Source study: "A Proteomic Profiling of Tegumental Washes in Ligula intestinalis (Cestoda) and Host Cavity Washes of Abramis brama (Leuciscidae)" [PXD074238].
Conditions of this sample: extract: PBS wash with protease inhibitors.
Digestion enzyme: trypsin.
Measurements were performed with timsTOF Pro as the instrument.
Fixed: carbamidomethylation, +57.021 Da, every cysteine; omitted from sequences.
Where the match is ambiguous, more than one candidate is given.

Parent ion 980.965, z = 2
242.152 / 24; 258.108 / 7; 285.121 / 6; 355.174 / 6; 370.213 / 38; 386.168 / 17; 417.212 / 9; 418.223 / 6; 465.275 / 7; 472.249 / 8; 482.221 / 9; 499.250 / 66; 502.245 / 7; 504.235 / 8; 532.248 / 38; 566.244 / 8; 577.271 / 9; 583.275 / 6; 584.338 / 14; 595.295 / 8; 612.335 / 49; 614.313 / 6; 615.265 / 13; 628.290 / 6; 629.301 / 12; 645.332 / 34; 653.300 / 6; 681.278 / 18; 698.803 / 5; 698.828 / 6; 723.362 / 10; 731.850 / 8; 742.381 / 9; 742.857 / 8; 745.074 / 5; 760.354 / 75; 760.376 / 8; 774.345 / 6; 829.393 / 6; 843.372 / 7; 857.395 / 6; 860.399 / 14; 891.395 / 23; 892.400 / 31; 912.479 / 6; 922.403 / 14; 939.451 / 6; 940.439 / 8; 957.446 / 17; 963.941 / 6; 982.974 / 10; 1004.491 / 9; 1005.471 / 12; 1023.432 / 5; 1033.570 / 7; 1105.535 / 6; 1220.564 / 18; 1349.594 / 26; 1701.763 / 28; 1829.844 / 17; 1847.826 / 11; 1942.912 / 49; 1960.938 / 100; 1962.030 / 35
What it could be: {"LQQELEDTLMDLDNQR": "firm"}
Modifications: none | Elemental formula: C80H133N23O32S | Monoisotopic mass: 1959.9208 Da | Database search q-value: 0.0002
Fragment assignments:
mz,ion
532.248,y4
645.332,y5
760.354,y6
891.395,y7
1004.491,y8
1105.535,y9
1220.564,y10
1349.594,y11
731.850,y12 2+
860.399,y14 2+
1847.826,y15
242.152,b2
370.213,b3
499.250,b4
612.335,b5
957.446,b8
1701.763,y14-H2O
1829.844,y15-H2O
482.221,b4-NH3
723.362,b6-H2O
939.451,b8-H2O
940.439,b8-NH3
584.338,a5
1960.938,p
258.108,int(QE)
386.168,int(QQE)